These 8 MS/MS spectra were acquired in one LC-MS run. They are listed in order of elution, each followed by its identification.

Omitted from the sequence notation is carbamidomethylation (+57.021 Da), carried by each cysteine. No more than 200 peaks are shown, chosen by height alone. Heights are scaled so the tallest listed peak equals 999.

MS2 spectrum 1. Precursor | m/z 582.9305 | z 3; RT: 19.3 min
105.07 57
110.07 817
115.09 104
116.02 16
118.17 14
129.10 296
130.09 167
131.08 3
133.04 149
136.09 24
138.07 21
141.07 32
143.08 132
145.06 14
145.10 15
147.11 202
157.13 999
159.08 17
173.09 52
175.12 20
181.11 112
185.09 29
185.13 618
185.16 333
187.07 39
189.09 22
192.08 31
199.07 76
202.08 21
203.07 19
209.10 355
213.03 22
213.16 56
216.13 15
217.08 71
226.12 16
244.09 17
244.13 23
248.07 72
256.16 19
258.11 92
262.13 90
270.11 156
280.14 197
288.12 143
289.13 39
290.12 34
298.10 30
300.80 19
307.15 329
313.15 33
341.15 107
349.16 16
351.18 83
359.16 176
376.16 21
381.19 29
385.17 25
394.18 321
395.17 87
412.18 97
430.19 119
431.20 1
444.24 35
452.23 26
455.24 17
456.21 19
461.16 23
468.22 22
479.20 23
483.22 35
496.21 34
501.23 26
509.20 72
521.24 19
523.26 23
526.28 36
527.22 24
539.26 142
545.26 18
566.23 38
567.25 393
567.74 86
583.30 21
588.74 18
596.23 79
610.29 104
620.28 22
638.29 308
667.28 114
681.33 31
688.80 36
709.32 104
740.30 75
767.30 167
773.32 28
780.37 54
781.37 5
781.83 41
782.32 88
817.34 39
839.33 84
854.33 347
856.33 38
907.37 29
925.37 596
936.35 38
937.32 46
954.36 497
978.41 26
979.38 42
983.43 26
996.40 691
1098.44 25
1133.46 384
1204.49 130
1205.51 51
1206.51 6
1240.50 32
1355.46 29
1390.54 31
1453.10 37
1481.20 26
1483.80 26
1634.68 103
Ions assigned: 147.11 y1 +K, 307.15 y2 +C, 394.18 y3 +S, 509.20 y4 +D, 596.23 y5 +S, 767.30 y7 +GN, 854.33 y8 +S, 925.37 y9 +A, 996.40 y10 +A, 1133.46 y11 +H, 1204.49 y12 +A, 688.80 y14^2 +TA, 781.83 y16^2 +AD, 185.13 b2 +IA, 256.16 b3 +A, 129.10 y1-H2O, 130.09 y1-NH3, 289.13 y2-H2O, 290.12 y2-NH3, 376.16 y3-H2O, 907.37 y9-H2O, 978.41 y10-H2O, 979.38 y10-NH3, 773.32 y16-NH3^2, 157.13 a2, 115.09 internal-AA-CO, 131.08 internal-AS-CO, 141.07 internal-AS-H2O, 143.08 internal-AA, 145.06 internal-SG, 145.10 internal-TA-CO, 159.08 internal-AS, 173.09 internal-TA, 181.11 internal-AH-CO, 187.07 internal-AD, 189.09 internal-DT-CO, 199.07 internal-DT-H2O, 202.08 internal-NS, 203.07 internal-SD, 209.10 internal-AH, 217.08 internal-DT, 226.12 internal-TAA-H2O, 244.13 internal-TAA, 248.07 internal-SC, 258.11 internal-AAD, 270.11 internal-ADT-H2O, 280.14 internal-AAH, 288.12 internal-ADT, 351.18 internal-AAHA, 359.16 internal-AADT, 381.19 internal-TAAH, 110.07 imm(H), 133.04 imm(C(cam))
Top hit: IAADTAAHAASGNSDSCK
Confidence in the match: 99%
Elemental formula: C68H111N23O29S | Precursor error: +3.3 ppm | Precursor neutral mass: 1745.770 Da

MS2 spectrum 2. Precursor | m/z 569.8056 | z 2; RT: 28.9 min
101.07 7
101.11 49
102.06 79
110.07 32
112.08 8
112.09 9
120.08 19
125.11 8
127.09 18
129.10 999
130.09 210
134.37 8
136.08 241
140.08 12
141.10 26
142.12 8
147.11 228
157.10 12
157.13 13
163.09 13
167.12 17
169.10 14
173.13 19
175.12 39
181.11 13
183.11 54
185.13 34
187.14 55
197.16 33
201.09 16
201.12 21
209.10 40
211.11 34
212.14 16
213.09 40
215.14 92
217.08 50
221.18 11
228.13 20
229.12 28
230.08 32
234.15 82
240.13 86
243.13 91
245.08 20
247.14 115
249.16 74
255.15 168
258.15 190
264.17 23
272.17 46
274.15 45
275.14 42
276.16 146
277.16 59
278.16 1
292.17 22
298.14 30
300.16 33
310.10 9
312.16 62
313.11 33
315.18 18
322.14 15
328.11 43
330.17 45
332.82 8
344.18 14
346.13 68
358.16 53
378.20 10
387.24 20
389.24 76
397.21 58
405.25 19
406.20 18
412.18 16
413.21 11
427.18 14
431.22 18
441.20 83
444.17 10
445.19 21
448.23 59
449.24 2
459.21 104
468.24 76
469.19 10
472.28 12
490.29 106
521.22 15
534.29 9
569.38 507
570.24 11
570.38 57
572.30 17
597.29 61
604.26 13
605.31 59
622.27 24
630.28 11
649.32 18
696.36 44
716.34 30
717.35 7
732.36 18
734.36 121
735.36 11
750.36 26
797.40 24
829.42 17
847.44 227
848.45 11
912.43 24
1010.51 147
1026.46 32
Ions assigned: 147.11 y1 +K, 276.16 y2 +E, 389.24 y3 +L, 490.29 y4 +T, 605.31 y5 +D, 734.36 y6 +E, 847.44 y7 +L, 1010.51 y8 +Y, 292.17 b2 +KY, 405.25 b3 +L, 534.29 b4 +E, 649.32 b5 +D, 750.36 b6 +T, 129.10 y1-H2O, 130.09 y1-NH3, 258.15 y2-H2O, 472.28 y4-H2O, 716.34 y6-H2O, 829.42 y7-H2O, 274.15 b2-H2O, 275.14 b2-NH3, 387.24 b3-H2O, 732.36 b6-H2O, 101.11 a1, 264.17 a2, 312.16 internal-DTL-H2O, 328.11 internal-EDT-H2O, 330.17 internal-DTL, 344.18 internal-TLE, 346.13 internal-EDT, 358.16 internal-LED, 406.20 internal-YLE, 459.21 internal-LEDT, 102.06 imm(E), 136.08 imm(Y), 717.35 y6-H2O isotope, 735.36 y6 isotope, 848.45 y7 isotope
Top hit: KYLEDTLEK
Confidence in the match: 99%
Elemental formula: C51H83N11O18 | Precursor error: +4.3 ppm | Precursor neutral mass: 1137.597 Da
Probably co-isolated: INDTVEAYSK, charge 2, m/z 570.29; its peaks: 228.13 b2, 234.15 y2, 397.21 y3, 468.24 y4, 597.29 y5, 696.36 y6, 797.40 y7

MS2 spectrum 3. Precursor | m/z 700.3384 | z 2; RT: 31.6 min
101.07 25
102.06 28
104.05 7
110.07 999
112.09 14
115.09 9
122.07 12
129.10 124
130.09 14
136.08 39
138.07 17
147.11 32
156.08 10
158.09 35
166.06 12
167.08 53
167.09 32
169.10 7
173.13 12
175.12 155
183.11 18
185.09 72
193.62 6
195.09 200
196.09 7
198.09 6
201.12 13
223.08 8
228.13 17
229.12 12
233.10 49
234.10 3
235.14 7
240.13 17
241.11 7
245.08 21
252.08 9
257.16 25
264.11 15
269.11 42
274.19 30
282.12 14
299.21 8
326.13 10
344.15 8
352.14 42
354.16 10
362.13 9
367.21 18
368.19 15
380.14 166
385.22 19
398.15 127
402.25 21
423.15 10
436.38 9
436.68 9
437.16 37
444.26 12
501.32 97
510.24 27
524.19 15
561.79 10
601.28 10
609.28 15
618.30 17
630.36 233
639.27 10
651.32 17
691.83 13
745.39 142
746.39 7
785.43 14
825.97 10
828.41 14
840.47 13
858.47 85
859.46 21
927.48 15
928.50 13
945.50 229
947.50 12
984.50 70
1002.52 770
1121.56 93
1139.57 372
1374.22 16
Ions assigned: 175.12 y1 +R, 274.19 y2 +V, 402.25 y3 +Q, 501.32 y4 +V, 630.36 y5 +E, 745.39 y6 +D, 858.47 y7 +L, 945.50 y8 +S, 1002.52 y9 +G, 398.15 b3 +EMH, 158.09 y1-NH3, 257.16 y2-NH3, 385.22 y3-NH3, 840.47 y7-H2O, 380.14 b3-H2O, 437.16 b4-H2O, 524.19 b5-H2O, 102.06 a1, 233.10 a2, 691.83 precursor-NH3^2, 167.09 internal-HG-CO, 173.13 internal-SL-CO, 183.11 internal-SL-H2O, 195.09 internal-HG, 201.12 internal-SL, 228.13 internal-VQ, 229.12 internal-LD, 241.11 internal-MH-CO, 245.08 internal-DE, 264.11 internal-HGS-H2O, 269.11 internal-MH, 282.12 internal-HGS, 326.13 internal-MHG, 344.15 internal-DEV, 101.07 imm(Q), 104.05 imm(M), 110.07 imm(H), 112.09 imm(R-NH3), 196.09 internal-HG isotope, 234.10 a2 isotope, 746.39 y6 isotope
Top hit: EMHGSLDEVQVR
Confidence in the match: 99%
Elemental formula: C57H94N18O21S | Precursor error: +4.3 ppm | Precursor neutral mass: 1398.662 Da

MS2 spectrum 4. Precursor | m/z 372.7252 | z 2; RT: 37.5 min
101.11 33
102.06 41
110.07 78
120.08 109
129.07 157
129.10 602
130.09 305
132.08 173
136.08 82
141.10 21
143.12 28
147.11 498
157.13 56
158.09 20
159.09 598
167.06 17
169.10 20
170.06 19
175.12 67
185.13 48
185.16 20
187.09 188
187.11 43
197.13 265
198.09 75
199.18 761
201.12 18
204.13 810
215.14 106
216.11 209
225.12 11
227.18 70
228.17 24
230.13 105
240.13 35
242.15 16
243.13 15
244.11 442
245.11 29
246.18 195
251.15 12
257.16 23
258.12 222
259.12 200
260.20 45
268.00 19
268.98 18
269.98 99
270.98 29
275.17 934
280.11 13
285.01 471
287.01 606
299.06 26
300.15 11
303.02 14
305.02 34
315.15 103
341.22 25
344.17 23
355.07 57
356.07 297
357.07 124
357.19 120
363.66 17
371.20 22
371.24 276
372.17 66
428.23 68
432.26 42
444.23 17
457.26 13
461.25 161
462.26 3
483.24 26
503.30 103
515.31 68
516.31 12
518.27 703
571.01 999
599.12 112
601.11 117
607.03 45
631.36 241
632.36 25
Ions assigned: 147.11 y1 +K, 204.13 y2 +G, 275.17 y3 +A, 461.25 y4 +W, 518.27 y5 +G, 631.36 y6 +I, 227.18 b2 +II, 129.10 y1-H2O, 130.09 y1-NH3, 187.11 y2-NH3, 257.16 y3-H2O, 444.23 y4-NH3, 199.18 a2, 129.07 internal-AG, 216.11 internal-GW-CO, 230.13 internal-WA-CO, 244.11 internal-GW, 258.12 internal-WA, 315.15 internal-GWA, 357.19 internal-IGW, 372.17 internal-GWAG, 428.23 internal-IGWA, 101.11 imm(K), 159.09 imm(W), 245.11 internal-GW isotope, 462.26 y4 isotope, 632.36 y6 isotope
Top hit: IIGWAGK
Confidence in the match: 99%
Elemental formula: C36H57N9O8 | Precursor error: +3.8 ppm | Precursor neutral mass: 743.436 Da

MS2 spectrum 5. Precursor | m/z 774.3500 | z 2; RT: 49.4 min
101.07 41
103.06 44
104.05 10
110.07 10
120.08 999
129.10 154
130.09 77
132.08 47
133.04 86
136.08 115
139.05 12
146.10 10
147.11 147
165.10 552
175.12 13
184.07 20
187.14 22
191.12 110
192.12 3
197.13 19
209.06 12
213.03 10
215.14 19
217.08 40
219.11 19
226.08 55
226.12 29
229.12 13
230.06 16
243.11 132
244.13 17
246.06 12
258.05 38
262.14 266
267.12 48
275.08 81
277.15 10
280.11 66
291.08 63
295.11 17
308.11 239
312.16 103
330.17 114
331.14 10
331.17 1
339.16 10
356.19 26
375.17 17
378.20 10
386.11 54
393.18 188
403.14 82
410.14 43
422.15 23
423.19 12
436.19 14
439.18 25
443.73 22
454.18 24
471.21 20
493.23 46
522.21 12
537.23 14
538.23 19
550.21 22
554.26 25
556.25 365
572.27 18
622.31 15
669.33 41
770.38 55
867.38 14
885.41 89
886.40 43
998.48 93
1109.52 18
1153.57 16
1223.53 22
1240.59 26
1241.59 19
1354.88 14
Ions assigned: 147.11 y1 +K, 262.14 y2 +D, 393.18 y3 +M, 556.25 y4 +Y, 669.33 y5 +I, 770.38 y6 +T, 885.41 y7 +D, 998.48 y8 +I, 1240.59 y10 +NQ, 308.11 b2 +FC, 422.15 b3 +N, 550.21 b4 +Q, 129.10 y1-H2O, 130.09 y1-NH3, 244.13 y2-H2O, 375.17 y3-H2O, 1109.52 y9-NH3, 280.11 a2, 522.21 a4, 187.14 internal-TI-CO, 197.13 internal-TI-H2O, 215.14 internal-TI, 217.08 internal-DT, 229.12 internal-ID, 243.11 internal-NQ, 267.12 internal-YM-CO, 275.08 internal-CN, 277.15 internal-IY, 295.11 internal-YM, 312.16 internal-IDT-H2O, 330.17 internal-IDT, 356.19 internal-NQI, 378.20 internal-TIY, 403.14 internal-CNQ, 410.14 internal-YMD, 493.23 internal-DTIY, 101.07 imm(Q), 104.05 imm(M), 120.08 imm(F), 133.04 imm(C(cam)), 136.08 imm(Y), 331.17 internal-IDT isotope, 1241.59 y10 isotope
Top hit: FCNQIDTIYMDK
Confidence in the match: 99%
Elemental formula: C67H102N16O22S2 | Precursor error: +3.8 ppm | Precursor neutral mass: 1546.685 Da

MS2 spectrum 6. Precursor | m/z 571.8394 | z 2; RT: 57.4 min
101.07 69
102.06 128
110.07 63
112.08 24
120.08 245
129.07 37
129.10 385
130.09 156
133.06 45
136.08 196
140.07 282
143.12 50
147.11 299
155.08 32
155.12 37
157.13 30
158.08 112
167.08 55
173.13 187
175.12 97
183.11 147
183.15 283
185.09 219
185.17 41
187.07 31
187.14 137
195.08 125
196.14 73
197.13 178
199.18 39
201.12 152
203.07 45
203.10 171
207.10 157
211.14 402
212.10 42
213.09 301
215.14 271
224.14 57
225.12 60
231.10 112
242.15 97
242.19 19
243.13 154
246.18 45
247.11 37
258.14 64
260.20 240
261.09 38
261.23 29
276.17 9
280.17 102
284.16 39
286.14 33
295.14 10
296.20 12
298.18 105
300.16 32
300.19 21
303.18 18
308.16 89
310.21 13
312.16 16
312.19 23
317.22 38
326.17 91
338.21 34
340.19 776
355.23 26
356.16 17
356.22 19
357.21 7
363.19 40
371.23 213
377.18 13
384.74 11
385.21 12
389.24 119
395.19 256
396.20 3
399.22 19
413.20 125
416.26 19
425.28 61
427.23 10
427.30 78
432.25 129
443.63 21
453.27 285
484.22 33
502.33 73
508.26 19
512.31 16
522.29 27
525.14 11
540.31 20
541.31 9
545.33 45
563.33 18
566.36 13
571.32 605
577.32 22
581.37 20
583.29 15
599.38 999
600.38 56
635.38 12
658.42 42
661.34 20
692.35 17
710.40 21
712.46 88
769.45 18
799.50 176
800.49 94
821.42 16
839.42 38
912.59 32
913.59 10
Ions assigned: 147.11 y1 +K, 260.20 y2 +L, 389.24 y3 +E, 502.33 y4 +L, 599.38 y5 +P, 300.19 y5^2, 712.46 y6 +I, 799.50 y7 +S, 912.59 y8 +I, 231.10 b2 +ET, 129.10 y1-H2O, 130.09 y1-NH3, 242.19 y2-H2O, 371.23 y3-H2O, 581.37 y5-H2O, 213.09 b2-H2O, 326.17 b3-H2O, 413.20 b4-H2O, 102.06 a1, 203.10 a2, 563.33 precursor-NH3^2, 280.17 internal-SIP-H2O, 298.18 internal-SIP, 338.21 internal-LEL-H2O, 340.19 internal-PLE, 356.22 internal-LEL, 453.27 internal-IPLE, 600.38 y5 isotope, 913.59 y8 isotope
Top hit: ETISIPLELK
Confidence in the match: 99%
Elemental formula: C52H91N11O17 | Precursor error: +4.2 ppm | Precursor neutral mass: 1141.664 Da

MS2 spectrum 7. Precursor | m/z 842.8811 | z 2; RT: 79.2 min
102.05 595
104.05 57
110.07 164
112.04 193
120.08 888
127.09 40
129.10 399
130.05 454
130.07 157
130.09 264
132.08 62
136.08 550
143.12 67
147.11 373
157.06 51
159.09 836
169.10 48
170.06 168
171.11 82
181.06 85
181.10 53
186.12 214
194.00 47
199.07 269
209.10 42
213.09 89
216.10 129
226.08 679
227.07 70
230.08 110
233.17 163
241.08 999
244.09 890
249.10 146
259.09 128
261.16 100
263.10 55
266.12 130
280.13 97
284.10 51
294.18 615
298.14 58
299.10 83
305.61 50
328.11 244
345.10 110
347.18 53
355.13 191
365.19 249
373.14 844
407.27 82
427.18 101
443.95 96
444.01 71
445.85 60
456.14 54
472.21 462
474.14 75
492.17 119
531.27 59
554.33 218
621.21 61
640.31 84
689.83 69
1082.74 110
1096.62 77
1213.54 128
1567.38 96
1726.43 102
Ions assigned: 147.11 y1 +K, 294.18 y2 +F, 407.27 y3 +I, 554.33 y4 +F, 130.05 b1 +(ac)-S, 259.09 b2 +E, 373.14 b3 +N, 472.21 b4 +V, 129.10 y1-H2O, 130.09 y1-NH3, 241.08 b2-H2O, 355.13 b3-H2O, 102.05 a1, 216.10 internal-EN-CO, 226.08 internal-EN-H2O, 230.08 internal-ND, 233.17 internal-FI-CO, 244.09 internal-EN, 261.16 internal-FI, 263.10 internal-DF, 345.10 internal-NDD, 474.14 internal-ENDD, 492.17 internal-NDDF, 120.08 imm(F), 159.09 imm(W)
Top hit: (ac)-SENVWENDDFIFK
Confidence in the match: 99%
Elemental formula: C77H105N17O26 | Precursor error: +3.5 ppm | Precursor neutral mass: 1683.748 Da

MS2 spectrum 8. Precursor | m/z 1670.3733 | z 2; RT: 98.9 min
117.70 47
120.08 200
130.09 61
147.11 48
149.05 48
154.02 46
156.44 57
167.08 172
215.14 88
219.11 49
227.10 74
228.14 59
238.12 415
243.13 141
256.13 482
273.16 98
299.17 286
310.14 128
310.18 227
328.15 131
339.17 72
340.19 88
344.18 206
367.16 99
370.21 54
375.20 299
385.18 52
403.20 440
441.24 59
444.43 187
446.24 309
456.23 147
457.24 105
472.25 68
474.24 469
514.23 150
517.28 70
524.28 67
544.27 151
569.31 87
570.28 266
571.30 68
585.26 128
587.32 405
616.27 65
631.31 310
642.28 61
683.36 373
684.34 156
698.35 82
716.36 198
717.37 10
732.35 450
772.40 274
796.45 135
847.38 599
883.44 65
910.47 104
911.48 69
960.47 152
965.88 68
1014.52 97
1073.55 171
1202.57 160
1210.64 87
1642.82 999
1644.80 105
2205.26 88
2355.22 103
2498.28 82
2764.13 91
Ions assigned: 147.11 y1 +K, 310.18 y2 +Y, 457.24 y3 +F, 544.27 y4 +S, 631.31 y5 +S, 732.35 y6 +T, 847.38 y7 +D, 960.47 y8 +I, 1073.55 y9 +L, 1202.57 y10 +E, 1642.82 y14, 243.13 b2 +IE, 340.19 b3 +P, 716.36 b7, 1014.52 b10 +LNA, 130.09 y1-NH3, 698.35 b7-H2O, 1210.64 b12-H2O, 215.14 a2, 238.12 internal-PSA-H2O, 256.13 internal-PSA, 299.17 internal-ALN, 310.14 internal-PET-H2O, 328.15 internal-PET, 344.18 internal-LTE, 370.21 internal-ALNA, 403.20 internal-PSAF, 441.24 internal-LPET, 446.24 internal-FALN, 474.24 internal-PSAFA, 570.28 internal-PETLE, 587.32 internal-PSAFAL, 683.36 internal-PETLEL, 120.08 imm(F)
Top hit: IEPSAFALNALTELNLPETLELIDTSSFYK
Confidence in the match: 99%
Elemental formula: C153H239N33O50 | Precursor error: +4.4 ppm | Precursor neutral mass: 3338.732 Da

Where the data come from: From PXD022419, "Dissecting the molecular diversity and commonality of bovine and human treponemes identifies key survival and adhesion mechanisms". The enzyme used for digestion was trypsin. Source instrument: Q Exactive.